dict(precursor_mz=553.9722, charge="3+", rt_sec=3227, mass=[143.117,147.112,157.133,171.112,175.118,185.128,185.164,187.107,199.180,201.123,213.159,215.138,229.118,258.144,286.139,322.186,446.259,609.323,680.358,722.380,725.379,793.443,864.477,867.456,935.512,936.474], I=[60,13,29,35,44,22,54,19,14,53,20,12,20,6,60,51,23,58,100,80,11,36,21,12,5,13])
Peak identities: y1 +K = 147.112, y4 +GLE = 446.259, y5 +Y = 609.323, y6 +A = 680.358, y7 +L = 793.443, y8 +A = 864.477, y9 +A = 935.512, b2 +IV = 213.159, b7 = 725.379, b9 +AA = 867.456, y2-H2O = 258.144, a2 = 185.164, GL-CO internal = 143.117, AL-CO internal = 157.133, GL internal = 171.112, AL internal = 185.128
ID: IVNEPTAAALAYGLEK - firm
Calculated mass: 1658.8879 Da
Share of listed intensity explained: 58%
Cleavages seen: 8 of 15
Order taken from the database: I1-V2, N3-A7, G13-E15

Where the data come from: Digested with trypsin. The data come from Q Exactive HF.